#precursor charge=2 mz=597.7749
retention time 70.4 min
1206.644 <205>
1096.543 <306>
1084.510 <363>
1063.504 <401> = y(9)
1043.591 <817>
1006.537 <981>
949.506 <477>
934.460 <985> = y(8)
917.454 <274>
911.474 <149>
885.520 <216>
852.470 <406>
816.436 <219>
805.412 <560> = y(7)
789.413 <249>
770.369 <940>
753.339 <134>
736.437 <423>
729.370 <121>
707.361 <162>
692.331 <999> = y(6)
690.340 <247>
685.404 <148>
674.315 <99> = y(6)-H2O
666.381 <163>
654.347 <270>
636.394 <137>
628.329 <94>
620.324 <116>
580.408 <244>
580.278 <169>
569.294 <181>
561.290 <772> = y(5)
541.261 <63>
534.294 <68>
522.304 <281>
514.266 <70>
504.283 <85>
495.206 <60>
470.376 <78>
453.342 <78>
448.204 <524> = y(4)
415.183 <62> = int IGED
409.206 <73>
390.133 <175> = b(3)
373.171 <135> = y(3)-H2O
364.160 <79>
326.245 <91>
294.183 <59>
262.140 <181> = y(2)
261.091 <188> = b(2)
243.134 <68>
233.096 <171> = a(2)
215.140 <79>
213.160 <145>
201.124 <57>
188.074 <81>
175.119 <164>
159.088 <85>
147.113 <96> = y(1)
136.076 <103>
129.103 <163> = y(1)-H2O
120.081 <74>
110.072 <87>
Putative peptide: MEEIMIGEDK [0.99]
Modified residues: none | Error: +3.7 ppm | Share of listed intensity explained: 35% | Bonds covered: 8 of 9 | Source protein: CCT-beta (BN1205_103530, A0A125YLE5) | Location: 352-361 | Order not shown by the fragments: G7-E8

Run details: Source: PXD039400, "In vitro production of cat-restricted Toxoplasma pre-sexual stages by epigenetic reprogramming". The study's record names Homo sapiens and Toxoplasma gondii RH. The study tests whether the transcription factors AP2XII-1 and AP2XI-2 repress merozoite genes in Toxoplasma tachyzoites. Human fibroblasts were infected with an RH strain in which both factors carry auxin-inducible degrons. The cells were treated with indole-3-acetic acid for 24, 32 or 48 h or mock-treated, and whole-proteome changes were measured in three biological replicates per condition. Sample details: strain: RH AP2XII-1 mAID / AP2XI-2 mAID; material: infected human foreskin fibroblast cells; genotype: AP2XII-1 and AP2XI-2 conditional double knockdown (auxin-inducible degron); treatment: indole-3-acetic acid (AP2 depletion); time: 48 h; medium: DMEM with 10% fetal bovine serum. Protease for the digest: trypsin. MS instrument: Q Exactive HF.